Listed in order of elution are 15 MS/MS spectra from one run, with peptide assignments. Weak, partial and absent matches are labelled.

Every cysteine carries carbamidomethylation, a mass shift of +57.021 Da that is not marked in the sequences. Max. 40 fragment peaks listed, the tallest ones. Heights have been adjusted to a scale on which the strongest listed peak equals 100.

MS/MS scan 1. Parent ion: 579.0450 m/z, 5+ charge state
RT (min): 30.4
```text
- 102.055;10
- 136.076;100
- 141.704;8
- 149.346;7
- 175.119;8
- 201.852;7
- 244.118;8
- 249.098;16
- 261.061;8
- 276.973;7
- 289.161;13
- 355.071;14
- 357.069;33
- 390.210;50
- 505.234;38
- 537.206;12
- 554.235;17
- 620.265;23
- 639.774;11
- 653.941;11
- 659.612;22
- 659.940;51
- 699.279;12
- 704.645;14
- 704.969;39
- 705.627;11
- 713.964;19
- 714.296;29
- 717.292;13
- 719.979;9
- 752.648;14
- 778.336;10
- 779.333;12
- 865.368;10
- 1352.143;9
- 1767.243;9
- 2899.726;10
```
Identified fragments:
m/z 175.119: y1 +R
m/z 289.161: y2 +N
m/z 390.210: y3 +T
m/z 505.234: y4 +D
m/z 620.265: y5 +D
m/z 554.235: b6
m/z 717.292: b7 +Y
m/z 719.979: b21^3
m/z 244.118: y4-H2O^2
m/z 249.098: b2-NH3
m/z 537.206: b6-NH3
m/z 699.279: b7-H2O
m/z 136.076: immonium Y
Candidate peptides:
1. QHSSGGYDGDTNKHHGTTGGYNDDTNR [0.90]

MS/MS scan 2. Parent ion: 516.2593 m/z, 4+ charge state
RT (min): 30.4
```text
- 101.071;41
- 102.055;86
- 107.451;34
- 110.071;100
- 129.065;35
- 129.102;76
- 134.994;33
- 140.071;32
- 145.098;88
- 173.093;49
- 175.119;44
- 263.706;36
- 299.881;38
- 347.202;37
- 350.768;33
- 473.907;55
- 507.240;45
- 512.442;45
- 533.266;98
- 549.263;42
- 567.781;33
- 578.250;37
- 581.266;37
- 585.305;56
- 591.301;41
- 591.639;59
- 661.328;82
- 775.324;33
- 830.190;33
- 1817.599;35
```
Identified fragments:
m/z 175.119: y1 +R
m/z 347.202: y3 +TA
m/z 533.266: y5 +GE
m/z 661.328: y7 +GA
m/z 173.093: b2 +TA
m/z 145.098: a2
m/z 101.071: immonium Q
m/z 102.055: immonium E
Candidate peptides:
1. TAQAKENTKENVSGAGETAR [0.90]

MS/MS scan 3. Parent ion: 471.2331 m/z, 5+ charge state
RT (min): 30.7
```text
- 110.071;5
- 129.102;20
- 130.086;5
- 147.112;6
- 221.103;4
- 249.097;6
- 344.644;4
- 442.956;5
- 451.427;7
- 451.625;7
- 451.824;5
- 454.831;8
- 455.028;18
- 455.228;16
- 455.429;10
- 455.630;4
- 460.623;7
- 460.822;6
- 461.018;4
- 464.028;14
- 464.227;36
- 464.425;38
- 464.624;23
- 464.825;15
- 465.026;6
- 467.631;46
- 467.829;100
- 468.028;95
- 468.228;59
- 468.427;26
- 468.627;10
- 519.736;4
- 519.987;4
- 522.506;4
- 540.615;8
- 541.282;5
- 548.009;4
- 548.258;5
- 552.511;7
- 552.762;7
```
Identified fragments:
m/z 147.112: y1 +K
m/z 540.615: y14^3
m/z 129.102: y1-H2O
m/z 130.086: y1-NH3
m/z 249.097: b2-NH3
m/z 467.631: precursor-H2O^5
m/z 467.829: precursor-NH3^5
m/z 110.071: immonium H
m/z 468.028: precursor-NH3^5 iso1
m/z 468.228: precursor-NH3^5 iso2
m/z 468.427: precursor-NH3^5 iso3
Candidate peptides:
1. QHDQSHGDQNEKKGIM[Oxidation]DKIK [0.60]
2. other [0.40]

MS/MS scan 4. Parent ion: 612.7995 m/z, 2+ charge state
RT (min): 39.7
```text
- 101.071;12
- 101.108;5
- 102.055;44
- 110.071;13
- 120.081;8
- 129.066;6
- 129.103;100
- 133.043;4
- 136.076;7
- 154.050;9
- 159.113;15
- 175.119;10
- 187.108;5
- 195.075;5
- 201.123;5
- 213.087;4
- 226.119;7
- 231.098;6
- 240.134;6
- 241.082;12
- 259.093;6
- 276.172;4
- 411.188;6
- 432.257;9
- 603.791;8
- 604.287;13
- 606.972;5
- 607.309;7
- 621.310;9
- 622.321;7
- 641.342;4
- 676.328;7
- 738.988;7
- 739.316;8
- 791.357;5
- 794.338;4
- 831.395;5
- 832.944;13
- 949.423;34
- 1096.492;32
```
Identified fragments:
m/z 175.119: y1 +R
m/z 432.257: y4 +GLS
m/z 676.328: y6 +ED
m/z 791.357: y7 +D
m/z 949.423: y9 +GT
m/z 1096.492: y10 +F
m/z 276.172: b2 +KF
m/z 101.108: a1
m/z 603.791: precursor-H2O^2
m/z 604.287: precursor-NH3^2
m/z 102.055: immonium E
m/z 120.081: immonium F
Candidate peptides:
1. KFGTDEDGLSR [0.99]

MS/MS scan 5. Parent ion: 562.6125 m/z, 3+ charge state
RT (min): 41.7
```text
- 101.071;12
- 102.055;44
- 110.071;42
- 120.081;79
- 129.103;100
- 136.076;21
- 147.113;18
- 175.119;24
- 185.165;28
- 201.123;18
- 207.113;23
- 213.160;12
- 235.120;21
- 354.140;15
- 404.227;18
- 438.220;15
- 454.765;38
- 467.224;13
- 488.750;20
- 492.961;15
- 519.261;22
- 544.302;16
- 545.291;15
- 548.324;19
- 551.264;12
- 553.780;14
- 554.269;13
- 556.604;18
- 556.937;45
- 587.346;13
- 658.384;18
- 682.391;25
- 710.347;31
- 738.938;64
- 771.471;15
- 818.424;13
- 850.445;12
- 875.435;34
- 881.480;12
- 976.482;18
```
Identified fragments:
m/z 175.119: y1 +R
m/z 404.227: y3 +QT
m/z 519.261: y4 +D
m/z 818.424: y7 +GNK
m/z 875.435: y8 +G
m/z 438.220: y8^2
m/z 976.482: y9 +T
m/z 488.750: y9^2
m/z 710.347: b6
m/z 556.604: precursor-H2O^3
m/z 556.937: precursor-NH3^3
m/z 101.071: immonium Q
m/z 120.081: immonium F
Candidate peptides:
1. RAMGFFTGGNKDQTR [0.90]

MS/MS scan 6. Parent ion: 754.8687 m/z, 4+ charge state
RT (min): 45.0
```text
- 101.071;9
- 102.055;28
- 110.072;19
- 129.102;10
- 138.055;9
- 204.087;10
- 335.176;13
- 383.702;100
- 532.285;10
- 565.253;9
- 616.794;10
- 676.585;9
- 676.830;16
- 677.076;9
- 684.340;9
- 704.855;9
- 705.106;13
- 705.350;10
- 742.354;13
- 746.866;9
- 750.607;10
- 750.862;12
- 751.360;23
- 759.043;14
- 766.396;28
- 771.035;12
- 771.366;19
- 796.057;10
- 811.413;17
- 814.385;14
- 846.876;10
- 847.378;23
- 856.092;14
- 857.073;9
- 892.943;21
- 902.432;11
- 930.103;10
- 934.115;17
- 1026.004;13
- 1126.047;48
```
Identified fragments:
m/z 532.285: y4
m/z 335.176: y5^2 +H
m/z 766.396: y6 +P
m/z 383.702: y6^2
m/z 811.413: y13^2
m/z 892.943: y14^2 +Y
m/z 759.043: y18^3
m/z 856.092: y20^3 +YQ
m/z 704.855: y22^4 +LH
m/z 742.354: b6
m/z 616.794: b10^2
m/z 1126.047: b18^2
m/z 750.607: precursor-NH3^4
m/z 101.071: immonium Q
m/z 102.055: immonium E
m/z 110.072: immonium H
m/z 705.106: y22^4 iso1
m/z 705.350: y22^4 iso2
m/z 750.862: precursor-NH3^4 iso1
Candidate peptides:
1. AELHYQPQHQYPLRYPNDPHQQTR [0.90]

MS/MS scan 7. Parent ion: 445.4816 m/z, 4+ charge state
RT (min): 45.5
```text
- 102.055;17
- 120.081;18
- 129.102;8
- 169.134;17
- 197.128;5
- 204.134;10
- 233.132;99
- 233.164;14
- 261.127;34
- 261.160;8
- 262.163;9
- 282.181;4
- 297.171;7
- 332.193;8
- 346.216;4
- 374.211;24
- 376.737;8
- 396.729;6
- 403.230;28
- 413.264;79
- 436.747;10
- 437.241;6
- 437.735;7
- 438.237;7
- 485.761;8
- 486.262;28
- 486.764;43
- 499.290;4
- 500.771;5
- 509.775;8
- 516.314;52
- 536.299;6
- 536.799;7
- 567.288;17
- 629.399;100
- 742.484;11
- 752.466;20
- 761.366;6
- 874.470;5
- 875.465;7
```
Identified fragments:
m/z 396.729: y6^2
m/z 297.171: y7^3 +P
m/z 509.775: y8^2 +E
m/z 567.288: y9^2 +D
m/z 761.366: b7
m/z 500.771: y8-H2O^2
m/z 499.290: b5-H2O
m/z 102.055: immonium E
m/z 120.081: immonium F
Candidate peptides:
1. KTISSEDEPFNLRSR [0.90]

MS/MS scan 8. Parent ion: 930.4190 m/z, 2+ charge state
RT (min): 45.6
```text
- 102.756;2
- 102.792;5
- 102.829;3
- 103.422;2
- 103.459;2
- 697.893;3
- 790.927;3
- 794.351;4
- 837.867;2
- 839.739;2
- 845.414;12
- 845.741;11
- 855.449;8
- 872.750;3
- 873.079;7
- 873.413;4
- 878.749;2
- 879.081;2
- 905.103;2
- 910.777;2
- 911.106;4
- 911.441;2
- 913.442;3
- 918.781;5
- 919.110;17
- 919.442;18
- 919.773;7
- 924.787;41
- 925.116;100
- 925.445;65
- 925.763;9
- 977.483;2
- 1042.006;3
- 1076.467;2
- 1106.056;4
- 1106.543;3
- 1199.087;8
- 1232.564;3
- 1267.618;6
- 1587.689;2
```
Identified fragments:
m/z 1076.467: y8
m/z 1232.564: y10 +GV
m/z 1587.689: y13 +PEE
m/z 794.351: y13^2
m/z 837.867: y14^2 +S
m/z 913.442: b9
Candidate peptides:
1. GKSPEEGVEWEQEEAR [0.90]

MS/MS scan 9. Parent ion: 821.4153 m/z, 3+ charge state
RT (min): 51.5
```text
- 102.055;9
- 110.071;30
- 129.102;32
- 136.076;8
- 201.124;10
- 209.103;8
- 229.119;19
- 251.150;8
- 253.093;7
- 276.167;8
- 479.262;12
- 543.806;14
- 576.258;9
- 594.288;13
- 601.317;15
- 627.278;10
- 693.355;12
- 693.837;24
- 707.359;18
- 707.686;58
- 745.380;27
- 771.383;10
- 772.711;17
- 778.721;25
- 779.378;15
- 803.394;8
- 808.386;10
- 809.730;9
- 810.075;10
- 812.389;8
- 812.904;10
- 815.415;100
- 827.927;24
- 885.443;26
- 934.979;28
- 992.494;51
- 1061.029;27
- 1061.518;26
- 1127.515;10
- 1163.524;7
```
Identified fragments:
m/z 543.806: y10^2
m/z 601.317: y11^2 +D
m/z 707.359: y13^2 +PD
m/z 771.383: y14^2 +Q
m/z 827.927: y15^2 +I
m/z 885.443: y16^2 +D
m/z 934.979: y17^2 +V
m/z 992.494: y18^2 +D
m/z 1061.029: y19^2 +H
m/z 707.686: y19^3
m/z 745.380: y20^3 +I
m/z 229.119: b2 +EV
m/z 479.262: b4 +IH
m/z 594.288: b5 +D
m/z 693.355: b6 +V
m/z 808.386: b7 +D
m/z 129.102: y1-H2O
m/z 102.055: a1
m/z 201.124: a2
m/z 815.415: precursor-H2O^3
m/z 251.150: int IH
m/z 253.093: int HD
m/z 110.071: immonium H
Candidate peptides:
1. EVIHDVDIQPDDAAAAREVRDK [0.90]

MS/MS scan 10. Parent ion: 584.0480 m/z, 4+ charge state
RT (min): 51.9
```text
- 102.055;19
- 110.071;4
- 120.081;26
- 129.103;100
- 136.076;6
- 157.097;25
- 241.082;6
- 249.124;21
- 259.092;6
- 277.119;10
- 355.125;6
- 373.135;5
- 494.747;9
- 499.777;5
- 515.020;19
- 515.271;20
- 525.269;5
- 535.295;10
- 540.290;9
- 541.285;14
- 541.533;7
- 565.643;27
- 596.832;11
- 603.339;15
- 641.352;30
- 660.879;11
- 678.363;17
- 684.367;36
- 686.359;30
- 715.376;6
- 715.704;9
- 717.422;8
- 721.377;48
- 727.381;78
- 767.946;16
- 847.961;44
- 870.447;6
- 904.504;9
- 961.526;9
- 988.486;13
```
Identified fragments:
m/z 988.486: y8
m/z 494.747: y8^2
m/z 515.271: y14^3
m/z 686.359: y18^3
m/z 515.020: y18^4
m/z 277.119: b2 +FE
m/z 249.124: a2
m/z 102.055: immonium E
m/z 110.071: immonium H
m/z 120.081: immonium F
m/z 136.076: immonium Y
Candidate peptides:
1. FEPPRYEAGVKAPSIYHSER [0.60]
2. other [0.40]

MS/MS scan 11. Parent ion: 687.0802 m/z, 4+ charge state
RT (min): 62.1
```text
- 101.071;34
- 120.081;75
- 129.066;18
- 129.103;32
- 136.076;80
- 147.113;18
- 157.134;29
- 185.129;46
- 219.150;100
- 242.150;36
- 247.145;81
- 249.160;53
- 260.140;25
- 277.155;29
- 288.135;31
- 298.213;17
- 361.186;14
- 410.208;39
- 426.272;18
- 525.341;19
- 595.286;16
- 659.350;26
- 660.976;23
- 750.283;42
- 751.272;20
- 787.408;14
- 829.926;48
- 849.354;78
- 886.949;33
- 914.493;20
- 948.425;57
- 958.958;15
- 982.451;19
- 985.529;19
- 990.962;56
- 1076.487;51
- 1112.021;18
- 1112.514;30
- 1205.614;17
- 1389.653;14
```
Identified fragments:
m/z 147.113: y1 +K
m/z 659.350: y5
m/z 787.408: y6 +Q
m/z 1389.653: y11
m/z 990.962: y16^2
m/z 660.976: y16^3
m/z 1076.487: y18^2 +GN
m/z 1112.021: y19^2 +A
m/z 247.145: b2 +VF
m/z 410.208: b3 +Y
m/z 129.103: y1-H2O
m/z 958.958: y16-CH4SO^2
m/z 982.451: y16-NH3^2
m/z 219.150: a2
m/z 129.066: int AG
m/z 157.134: int LA-CO
m/z 185.129: int LA
m/z 242.150: int LAG
m/z 249.160: int YL-CO
m/z 277.155: int YL
m/z 101.071: immonium Q
m/z 120.081: immonium F
m/z 136.076: immonium Y
m/z 1112.514: y19^2 iso1
Candidate peptides:
1. VFYLAGNPDIEHPETM[Oxidation]QQQQQQK [0.90]

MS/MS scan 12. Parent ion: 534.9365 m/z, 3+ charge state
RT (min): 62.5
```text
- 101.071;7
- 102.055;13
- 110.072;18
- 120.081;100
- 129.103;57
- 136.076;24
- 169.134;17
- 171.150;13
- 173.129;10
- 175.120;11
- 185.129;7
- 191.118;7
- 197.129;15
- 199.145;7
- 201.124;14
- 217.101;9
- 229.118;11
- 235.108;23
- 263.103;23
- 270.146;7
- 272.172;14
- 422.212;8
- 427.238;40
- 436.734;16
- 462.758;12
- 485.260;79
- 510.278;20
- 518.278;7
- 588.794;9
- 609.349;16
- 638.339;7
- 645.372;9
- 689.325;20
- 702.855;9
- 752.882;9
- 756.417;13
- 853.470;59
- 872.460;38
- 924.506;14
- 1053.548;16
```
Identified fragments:
m/z 175.120: y1 +R
m/z 272.172: y2 +P
m/z 510.278: y4 +TH
m/z 609.349: y5 +V
m/z 756.417: y6 +F
m/z 853.470: y7 +P
m/z 427.238: y7^2
m/z 924.506: y8 +A
m/z 462.758: y8^2
m/z 1053.548: y9 +E
m/z 263.103: b2 +FD
m/z 518.278: y9-H2O^2
m/z 235.108: a2
m/z 173.129: int TV-CO
m/z 201.124: int TV
m/z 229.118: int VE
m/z 102.055: immonium E
m/z 110.072: immonium H
m/z 120.081: immonium F
Candidate peptides:
1. FDSTVEAPFVTHPR [0.99]

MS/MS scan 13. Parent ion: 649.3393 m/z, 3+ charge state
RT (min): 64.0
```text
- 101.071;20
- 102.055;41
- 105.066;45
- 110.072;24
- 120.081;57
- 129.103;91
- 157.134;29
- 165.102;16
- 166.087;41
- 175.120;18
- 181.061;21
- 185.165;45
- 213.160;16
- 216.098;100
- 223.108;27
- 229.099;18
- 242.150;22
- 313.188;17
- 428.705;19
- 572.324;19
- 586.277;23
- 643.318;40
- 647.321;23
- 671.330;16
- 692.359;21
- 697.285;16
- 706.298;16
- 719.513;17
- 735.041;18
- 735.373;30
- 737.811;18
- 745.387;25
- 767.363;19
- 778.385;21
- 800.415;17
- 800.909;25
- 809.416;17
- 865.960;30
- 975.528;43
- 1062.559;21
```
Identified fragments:
m/z 975.528: y8
m/z 1062.559: y9 +S
m/z 745.387: y13^2
m/z 809.416: y14^2 +Q
m/z 865.960: y15^2 +L
m/z 216.098: b2 +SQ
m/z 129.103: y1-H2O
m/z 800.415: y14-H2O^2
m/z 800.909: y14-NH3^2
m/z 313.188: int LQA
m/z 101.071: immonium Q
m/z 120.081: immonium F
Candidate peptides:
1. SQLQAIDQSPLNFDNKK [0.90]

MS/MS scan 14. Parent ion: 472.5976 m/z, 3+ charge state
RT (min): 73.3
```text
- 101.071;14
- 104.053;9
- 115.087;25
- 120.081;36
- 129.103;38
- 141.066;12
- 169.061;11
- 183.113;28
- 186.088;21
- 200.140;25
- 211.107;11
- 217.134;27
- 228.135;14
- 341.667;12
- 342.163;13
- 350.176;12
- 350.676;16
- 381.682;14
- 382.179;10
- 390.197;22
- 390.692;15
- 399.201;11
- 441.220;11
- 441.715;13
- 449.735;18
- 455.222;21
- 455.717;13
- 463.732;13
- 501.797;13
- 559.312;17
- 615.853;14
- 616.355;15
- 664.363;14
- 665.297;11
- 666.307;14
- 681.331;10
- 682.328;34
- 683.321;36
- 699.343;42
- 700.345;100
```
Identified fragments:
m/z 501.797: y9^2
m/z 559.312: y10^2 +D
m/z 615.853: y11^2 +L
m/z 186.088: b2 +AN
m/z 129.103: y1-H2O
m/z 664.363: y12-NH3^2
m/z 169.061: b2-NH3
m/z 616.355: y11^2 iso1
Candidate peptides:
1. ANLDDDVIKALTK [0.90]

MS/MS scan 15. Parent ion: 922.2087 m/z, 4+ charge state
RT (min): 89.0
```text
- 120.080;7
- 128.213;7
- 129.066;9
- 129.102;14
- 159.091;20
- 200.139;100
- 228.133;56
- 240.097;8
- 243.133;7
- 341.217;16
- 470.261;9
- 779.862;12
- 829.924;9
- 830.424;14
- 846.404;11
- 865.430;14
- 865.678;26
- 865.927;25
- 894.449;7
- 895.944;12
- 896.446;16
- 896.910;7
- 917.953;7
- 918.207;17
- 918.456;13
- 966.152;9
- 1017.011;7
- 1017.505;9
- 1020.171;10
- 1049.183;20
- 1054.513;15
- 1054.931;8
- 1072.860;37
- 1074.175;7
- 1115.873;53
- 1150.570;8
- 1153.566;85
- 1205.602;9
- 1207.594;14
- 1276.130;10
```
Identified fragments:
m/z 846.404: y14^2
m/z 895.944: y15^2 +V
m/z 1017.011: y17^2 +NK
m/z 1276.130: y21^2
m/z 1020.171: y25^3
m/z 1049.183: y26^3 +S
m/z 1072.860: y27^3 +A
m/z 1115.873: y28^3 +E
m/z 1153.566: y29^3 +L
m/z 865.430: y29^4
m/z 228.133: b2 +NI
m/z 341.217: b3 +L
m/z 470.261: b4 +E
m/z 200.139: a2
m/z 917.953: precursor-NH3^4
m/z 243.133: int LE
m/z 120.080: immonium F
m/z 865.678: y29^4 iso1
m/z 865.927: y29^4 iso2
m/z 896.446: y15^2 iso1
m/z 918.207: precursor-NH3^4 iso1
m/z 918.456: precursor-NH3^4 iso2
m/z 1017.505: y17^2 iso1
Candidate peptides:
1. NILEASYDTKFEEINKVLFSREEGQQQGEQR [0.90]

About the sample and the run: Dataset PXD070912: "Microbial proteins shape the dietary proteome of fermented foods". Sample details: material: tempeh; extract: SDS lysate, S-Trap tryptic peptides. Cleavage enzyme: trypsin. Run on Orbitrap Exploris 480, fragmented with HCD.